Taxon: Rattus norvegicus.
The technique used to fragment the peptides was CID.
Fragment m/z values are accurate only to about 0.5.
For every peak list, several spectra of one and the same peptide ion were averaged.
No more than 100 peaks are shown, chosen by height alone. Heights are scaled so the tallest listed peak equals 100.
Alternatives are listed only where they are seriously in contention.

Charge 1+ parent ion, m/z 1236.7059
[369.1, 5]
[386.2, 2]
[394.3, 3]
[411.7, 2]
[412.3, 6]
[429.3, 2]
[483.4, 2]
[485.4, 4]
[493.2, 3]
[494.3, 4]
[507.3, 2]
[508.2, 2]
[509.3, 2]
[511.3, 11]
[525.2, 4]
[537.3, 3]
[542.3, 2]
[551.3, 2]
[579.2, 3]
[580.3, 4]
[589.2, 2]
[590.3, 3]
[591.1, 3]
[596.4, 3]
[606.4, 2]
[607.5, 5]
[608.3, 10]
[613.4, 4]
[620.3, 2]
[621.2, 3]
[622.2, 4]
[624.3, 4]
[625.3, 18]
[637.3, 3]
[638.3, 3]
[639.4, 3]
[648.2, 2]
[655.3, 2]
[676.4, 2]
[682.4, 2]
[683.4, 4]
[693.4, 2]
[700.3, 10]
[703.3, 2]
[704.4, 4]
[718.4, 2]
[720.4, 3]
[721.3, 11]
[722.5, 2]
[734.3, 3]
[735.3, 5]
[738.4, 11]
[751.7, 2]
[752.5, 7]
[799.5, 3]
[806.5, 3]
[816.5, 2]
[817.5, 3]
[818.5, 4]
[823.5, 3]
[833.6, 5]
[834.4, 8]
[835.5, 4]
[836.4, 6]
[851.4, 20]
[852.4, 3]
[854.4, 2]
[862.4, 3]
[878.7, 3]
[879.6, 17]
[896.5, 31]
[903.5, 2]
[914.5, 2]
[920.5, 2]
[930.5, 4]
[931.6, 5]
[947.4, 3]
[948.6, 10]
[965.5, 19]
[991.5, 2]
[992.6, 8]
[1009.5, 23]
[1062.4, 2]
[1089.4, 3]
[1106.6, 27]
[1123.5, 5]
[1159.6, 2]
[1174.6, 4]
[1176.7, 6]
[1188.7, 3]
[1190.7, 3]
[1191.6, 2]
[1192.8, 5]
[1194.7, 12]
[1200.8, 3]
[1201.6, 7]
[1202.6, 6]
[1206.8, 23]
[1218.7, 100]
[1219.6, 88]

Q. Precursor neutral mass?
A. Using (m/z − 1.00728) × 1, the mass is 1235.699 Da.

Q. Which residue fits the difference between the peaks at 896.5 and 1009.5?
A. Subtraction gives 113.0, which matches the residue mass of leucine or isoleucine (L/I) (113.1).

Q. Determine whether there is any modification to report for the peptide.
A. No, none.

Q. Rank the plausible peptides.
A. {"LNIPVSQVNPR": 0.99}

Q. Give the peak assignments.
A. 386.2: y3+, 700.3: y6+, 851.4: b8+, 852.4: b8+ 13C, 896.5: y8+, 965.5: b9+, 1009.5: y9+, 1106.6: y10-NH3+, 1218.7: parent-H2O+

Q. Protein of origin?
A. Sodium/potassium-transporting ATPase subunit alpha-2 (Atp1a2, P06686), residues 645 to 655; number of other genes with the same peptide: 1.

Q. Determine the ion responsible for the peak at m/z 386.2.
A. The peak at m/z 386.2 is the ion y3+, which here means the last 3 residues (NPR), charge 1+.

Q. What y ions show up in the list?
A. y3, y6, y8 and y9.

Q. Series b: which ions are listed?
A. b8 and b9.